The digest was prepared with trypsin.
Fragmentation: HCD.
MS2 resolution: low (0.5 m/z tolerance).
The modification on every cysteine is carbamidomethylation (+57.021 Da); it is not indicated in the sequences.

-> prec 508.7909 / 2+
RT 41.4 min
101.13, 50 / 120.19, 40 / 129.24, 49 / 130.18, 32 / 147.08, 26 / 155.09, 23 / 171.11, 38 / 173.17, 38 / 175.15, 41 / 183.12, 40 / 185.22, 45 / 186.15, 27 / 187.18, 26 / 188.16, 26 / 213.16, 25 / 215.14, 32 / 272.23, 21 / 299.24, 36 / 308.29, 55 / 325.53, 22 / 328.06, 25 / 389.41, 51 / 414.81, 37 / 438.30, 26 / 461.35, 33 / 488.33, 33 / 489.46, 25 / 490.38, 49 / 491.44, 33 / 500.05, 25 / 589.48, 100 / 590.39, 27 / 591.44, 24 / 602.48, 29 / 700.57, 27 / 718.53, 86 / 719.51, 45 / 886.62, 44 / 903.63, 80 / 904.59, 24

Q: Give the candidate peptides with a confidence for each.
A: LGQETVTLR
Confidence: 0.99

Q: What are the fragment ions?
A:
175.15  y1+
389.41  y3+
488.33  y4+
589.48  y5+
718.53  y6+
903.63  y8+
171.11  b2+
299.24  b3+
700.57  y6-H2O+
500.05  p-H2O++
590.39  y5+ iso1
719.51  y6+ iso1
904.59  y8+ iso1

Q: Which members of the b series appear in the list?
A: b2 and b3.

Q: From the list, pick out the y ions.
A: y1, y3, y4, y5, y6 and y8.